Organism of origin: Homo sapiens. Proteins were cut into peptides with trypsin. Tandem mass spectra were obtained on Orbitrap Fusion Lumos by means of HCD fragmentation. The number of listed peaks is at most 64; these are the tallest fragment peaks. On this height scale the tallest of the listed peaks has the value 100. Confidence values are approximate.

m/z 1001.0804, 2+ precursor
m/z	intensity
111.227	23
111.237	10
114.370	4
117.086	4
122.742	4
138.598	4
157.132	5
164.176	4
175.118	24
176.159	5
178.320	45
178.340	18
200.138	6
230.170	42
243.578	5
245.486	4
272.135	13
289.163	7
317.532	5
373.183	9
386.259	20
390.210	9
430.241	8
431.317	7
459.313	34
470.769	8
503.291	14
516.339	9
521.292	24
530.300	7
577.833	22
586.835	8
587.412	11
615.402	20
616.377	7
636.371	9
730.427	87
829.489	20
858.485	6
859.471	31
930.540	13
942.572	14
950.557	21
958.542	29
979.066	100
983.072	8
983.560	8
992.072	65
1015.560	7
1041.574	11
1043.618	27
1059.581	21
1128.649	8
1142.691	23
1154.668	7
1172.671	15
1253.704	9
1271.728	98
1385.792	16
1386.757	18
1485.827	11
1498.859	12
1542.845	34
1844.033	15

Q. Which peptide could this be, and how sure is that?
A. TK[TMT6plex]GVDEVTIVNILTNR
Chance of being right: 0.99

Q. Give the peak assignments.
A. y1 at 175.12 | whole tag at 230.17 | y2-NH3 at 272.14 | y2 at 289.16 | y3-NH3 at 373.18 | y3 at 390.21 | a2 at 431.32 | b2 at 459.31 | y4 at 503.29 | b3 at 516.34 | b8-H2O^2 at 521.29 | b8^2 at 530.30 | b9-H2O^2 at 577.83 | b9^2 at 586.84 | a4 at 587.41 | b4 at 615.40 | y5 at 616.38 | b10^2 at 636.37 | b5 at 730.43 | y7 at 829.49 | b6 at 859.47 | a7 at 930.54 | y8 at 942.57 | y15^2 at 950.56 | b7 at 958.54 | parent-H2O^2 at 992.07 | b8-H2O at 1041.57 | y9 at 1043.62 | b8 at 1059.58 | y10 at 1142.69 | b9-H2O at 1154.67 | b9 at 1172.67 | y11-H2O at 1253.70 | b10 at 1271.73 | b11 at 1385.79 | y12 at 1386.76 | y13 at 1485.83 | b12 at 1498.86 | y14 at 1542.85

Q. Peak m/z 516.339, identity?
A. The ion at m/z 516.339 is b3, corresponding to the first 3 residues (TKG), charge 1+.

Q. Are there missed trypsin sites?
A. After K2; 1 in total.

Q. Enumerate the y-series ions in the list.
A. y1, y2, y3, y4, y5, y7, y8, y9, y10, y12, y13, y14 and y15.